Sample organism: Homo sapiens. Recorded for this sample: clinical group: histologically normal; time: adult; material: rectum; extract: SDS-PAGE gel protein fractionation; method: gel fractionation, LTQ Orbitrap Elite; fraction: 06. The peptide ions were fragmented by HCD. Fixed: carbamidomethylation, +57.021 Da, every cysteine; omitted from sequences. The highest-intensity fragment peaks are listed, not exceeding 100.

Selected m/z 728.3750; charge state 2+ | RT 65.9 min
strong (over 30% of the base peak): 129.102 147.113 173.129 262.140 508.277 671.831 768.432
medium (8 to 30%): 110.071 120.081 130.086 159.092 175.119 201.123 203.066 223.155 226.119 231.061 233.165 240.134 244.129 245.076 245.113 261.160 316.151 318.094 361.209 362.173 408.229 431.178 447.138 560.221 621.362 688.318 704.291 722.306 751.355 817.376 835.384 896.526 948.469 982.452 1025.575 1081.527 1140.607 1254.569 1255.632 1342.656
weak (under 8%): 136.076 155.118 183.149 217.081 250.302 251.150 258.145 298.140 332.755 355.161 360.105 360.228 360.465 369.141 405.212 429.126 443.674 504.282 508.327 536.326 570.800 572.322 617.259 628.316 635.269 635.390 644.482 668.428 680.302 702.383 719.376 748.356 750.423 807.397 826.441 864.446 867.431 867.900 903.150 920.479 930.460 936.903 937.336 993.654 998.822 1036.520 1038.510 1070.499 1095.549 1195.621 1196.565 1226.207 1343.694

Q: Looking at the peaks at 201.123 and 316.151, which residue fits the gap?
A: It works out to 115.028, which fits aspartate (D) (residue mass 115.027).

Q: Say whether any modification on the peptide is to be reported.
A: The answer is no.

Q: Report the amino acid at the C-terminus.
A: K (lysine).

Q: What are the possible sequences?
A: LSDDEKFLFVDK
Match probability: 0.99
Lower-ranked matches: none close

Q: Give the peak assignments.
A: y2 262.140; y1-H2O 129.102; y1 147.113; a2 173.129; y6 768.432; y11^2 671.831; y4 508.277; y3 361.209; b7 835.384; b2 201.123; y5 621.362; y1-NH3 130.086; Imm-F 120.081; y7 896.526; FL internal 261.160; SDD internal 318.094; SDDE internal 447.138; b8 948.469; b4 431.178; FLF internal 408.229; y11 1342.656; b7-H2O 817.376; y2-H2O 244.129; EK-H2O internal 240.134; y10 1255.632; FVD internal 362.173; b6 688.318; y8 1025.575; FL-CO internal 233.165; DE internal 245.076; b3 316.151; b5 560.221; SD internal 203.066; y2-NH3 245.113; DD internal 231.061; y10^2 628.316; y9^2 570.800; b3-H2O 298.140; EK internal 258.145; b8-H2O 930.460; DE-CO internal 217.081; KFLF internal 536.326; a8 920.479; y6-H2O 750.423; DDE internal 360.105; y8-H2O^2 504.282; EKF internal 405.212; LFV internal 360.228

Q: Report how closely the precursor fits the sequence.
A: Referenced to the computed m/z of 728.3719, the error is +4.2 ppm.

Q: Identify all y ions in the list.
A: y1, y2, y3, y4, y5, y6, y7, y8, y9, y10 and y11.